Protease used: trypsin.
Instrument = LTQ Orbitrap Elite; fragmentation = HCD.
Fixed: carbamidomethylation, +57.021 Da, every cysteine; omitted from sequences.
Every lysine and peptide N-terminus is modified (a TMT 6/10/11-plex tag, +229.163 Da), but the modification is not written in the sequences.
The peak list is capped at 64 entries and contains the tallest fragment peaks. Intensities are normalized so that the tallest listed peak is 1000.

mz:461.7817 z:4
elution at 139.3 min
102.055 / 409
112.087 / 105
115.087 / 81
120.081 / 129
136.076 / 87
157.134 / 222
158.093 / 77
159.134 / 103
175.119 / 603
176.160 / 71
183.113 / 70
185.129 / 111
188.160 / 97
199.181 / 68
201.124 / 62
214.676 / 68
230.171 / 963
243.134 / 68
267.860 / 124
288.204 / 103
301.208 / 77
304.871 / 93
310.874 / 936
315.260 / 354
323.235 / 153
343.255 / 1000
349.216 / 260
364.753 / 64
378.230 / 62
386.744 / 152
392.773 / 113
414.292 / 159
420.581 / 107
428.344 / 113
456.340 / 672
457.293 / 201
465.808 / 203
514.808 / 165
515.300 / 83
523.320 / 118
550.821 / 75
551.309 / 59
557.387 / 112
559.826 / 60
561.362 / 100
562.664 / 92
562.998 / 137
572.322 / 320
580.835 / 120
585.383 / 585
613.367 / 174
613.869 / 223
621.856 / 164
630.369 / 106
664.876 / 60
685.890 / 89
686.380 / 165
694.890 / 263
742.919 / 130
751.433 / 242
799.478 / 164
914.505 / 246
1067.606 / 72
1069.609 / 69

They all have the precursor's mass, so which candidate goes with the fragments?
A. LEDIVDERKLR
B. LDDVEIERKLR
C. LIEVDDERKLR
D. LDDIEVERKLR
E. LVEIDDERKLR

C, that is, LIEVDDERKLR. Looking at matched b and y ions, we get 12 for A, 9 for B, 18 for C, 10 for D and 13 for E.

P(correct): 0.99
Peak labels: imm E 102.055; imm R-NH3 112.087; y1-NH3 158.093; y1 175.119; tag ion 230.171; int. IE 243.134; y4^3 267.860; y2 288.204; y5^3 310.874; a1 315.260; y3^2 323.235; b1 343.255; y6^3 349.216; y4-NH3^2 392.773; y8^3 420.581; a2 428.344; b2 456.340; y5-NH3^2 457.293; y5^2 465.808; y6-NH3^2 514.808; y6^2 523.320; a3 557.387; y7-NH3^2 572.322; y7^2 580.835; b3 585.383; y8-NH3^2 621.856; y8^2 630.369; y9-H2O^2 685.890; y9-NH3^2 686.380; y9^2 694.890; y10-NH3^2 742.919; y10^2 751.433; b5 799.478; b6 914.505